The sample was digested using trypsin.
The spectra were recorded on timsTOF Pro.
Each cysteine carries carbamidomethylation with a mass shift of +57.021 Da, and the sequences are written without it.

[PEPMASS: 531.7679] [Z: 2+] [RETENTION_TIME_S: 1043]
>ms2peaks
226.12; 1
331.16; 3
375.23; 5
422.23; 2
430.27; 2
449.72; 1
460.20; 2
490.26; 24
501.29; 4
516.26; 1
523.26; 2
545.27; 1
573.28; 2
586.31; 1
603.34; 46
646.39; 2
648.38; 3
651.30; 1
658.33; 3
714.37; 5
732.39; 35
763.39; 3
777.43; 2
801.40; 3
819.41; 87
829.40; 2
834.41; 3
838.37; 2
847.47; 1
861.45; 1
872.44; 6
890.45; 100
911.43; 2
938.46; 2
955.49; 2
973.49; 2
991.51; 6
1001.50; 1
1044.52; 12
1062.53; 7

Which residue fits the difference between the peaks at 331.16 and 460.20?
The gap is 129.04, which matches glutamate (E), residue mass 129.04.

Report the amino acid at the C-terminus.
Arginine, i.e. R.

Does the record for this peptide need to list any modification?
Nope.

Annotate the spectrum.
375.23 is y3 +SLR; 490.26 is y4 +D; 603.34 is y5 +L; 732.39 is y6 +E; 819.41 is y7 +S; 890.45 is y8 +A; 991.51 is y9 +T; 331.16 is b4; 460.20 is b5 +E; 573.28 is b6 +L; 586.31 is y5-NH3; 714.37 is y6-H2O; 801.40 is y7-H2O; 872.44 is y8-H2O; 973.49 is y9-H2O; 226.12 is b3-H2O; 523.26 is parent-NH3++; 1062.53 is parent

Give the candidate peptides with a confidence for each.
ATASELDSLR - 0.99

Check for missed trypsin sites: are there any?
No missed sites.